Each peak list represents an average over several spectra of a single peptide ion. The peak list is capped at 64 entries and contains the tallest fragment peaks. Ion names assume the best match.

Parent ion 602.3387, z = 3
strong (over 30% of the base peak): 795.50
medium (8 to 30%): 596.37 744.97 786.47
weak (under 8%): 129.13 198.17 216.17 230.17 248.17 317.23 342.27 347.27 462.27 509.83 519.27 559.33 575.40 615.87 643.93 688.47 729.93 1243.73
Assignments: y(2) (248.17), y(3) (347.27), y(4) (462.27), y(5) (575.40), y(6) (688.47), y(11)^2 (643.93), y(13)^2 (744.97), y(14)^2 (795.50), b(2) (216.17), b(3) (317.23), b(5) (519.27), b(10)^2 (559.33), b(11)^2 (615.87), b(13)^2 (729.93), y(1)-H2O (129.13), y(14)-H2O^2 (786.47), b(2)-H2O (198.17), parent-H2O^3 (596.37)
Proposed peptide: SKTSDRLETVILDVTK
ID confidence: 0.99
Also possible: n/a
Chemical formula: C77H137N21O28
Calculated mass: 1803.9942 Da
Bonds covered: 8 of 15

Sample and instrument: The biological material was derived from Rattus norvegicus. The peptide ions were fragmented by CID. MS2 resolution: low (0.5 m/z tolerance).